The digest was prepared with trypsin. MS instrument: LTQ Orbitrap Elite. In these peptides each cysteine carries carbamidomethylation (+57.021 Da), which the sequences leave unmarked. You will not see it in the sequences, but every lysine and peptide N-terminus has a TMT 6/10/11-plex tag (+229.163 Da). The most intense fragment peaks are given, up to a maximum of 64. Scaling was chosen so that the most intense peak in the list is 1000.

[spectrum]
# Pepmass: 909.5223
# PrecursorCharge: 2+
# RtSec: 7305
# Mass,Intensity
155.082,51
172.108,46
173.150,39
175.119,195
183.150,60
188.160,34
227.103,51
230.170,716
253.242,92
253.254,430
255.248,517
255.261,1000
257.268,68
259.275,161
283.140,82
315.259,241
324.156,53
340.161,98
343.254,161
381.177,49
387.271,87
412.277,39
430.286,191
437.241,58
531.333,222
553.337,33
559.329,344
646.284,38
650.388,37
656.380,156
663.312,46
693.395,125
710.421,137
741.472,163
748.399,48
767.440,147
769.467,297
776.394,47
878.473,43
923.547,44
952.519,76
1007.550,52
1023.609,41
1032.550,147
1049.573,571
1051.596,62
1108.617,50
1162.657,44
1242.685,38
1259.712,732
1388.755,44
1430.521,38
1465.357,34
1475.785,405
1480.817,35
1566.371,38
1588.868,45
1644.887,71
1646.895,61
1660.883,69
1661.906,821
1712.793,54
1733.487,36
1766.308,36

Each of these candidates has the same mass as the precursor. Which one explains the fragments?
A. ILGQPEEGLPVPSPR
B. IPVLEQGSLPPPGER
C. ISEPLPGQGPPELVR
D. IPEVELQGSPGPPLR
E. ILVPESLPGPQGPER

C. b and y ions with a match: 3 for A, 3 for B, 18 for C, 3 for D and 3 for E.

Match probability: 0.99
Fragment ions:
| m/z | ion |
|---|---|
| 175.119 | y1 +R |
| 387.271 | y3 +LV |
| 710.421 | y6 +PPE |
| 767.440 | y7 +G |
| 952.519 | y9 +GQ |
| 1049.573 | y10 +P |
| 1162.657 | y11 +L |
| 1259.712 | y12 +P |
| 1388.755 | y13 +E |
| 1475.785 | y14 +S |
| 343.254 | b1 +I |
| 430.286 | b2 +S |
| 559.329 | b3 +E |
| 656.380 | b4 +P |
| 769.467 | b5 +L |
| 923.547 | b7 +PG |
| 1051.596 | b8 +Q |
| 1108.617 | b9 +G |
| 693.395 | y6-NH3 |
| 878.473 | y8-NH3 |
| 1032.550 | y10-NH3 |
| 1242.685 | y12-NH3 |
| 412.277 | b2-H2O |
| 315.259 | a1 |
| 531.333 | a3 |
| 741.472 | a5 |
| 1023.609 | a8 |
| 155.082 | int. PG |
| 227.103 | int. EP |
| 283.140 | int. PGQ |
| 324.156 | int. PPE |
| 340.161 | int. PGQG |
| 381.177 | int. GPPE |
| 437.241 | int. EPLP |
| 230.170 | intact tag |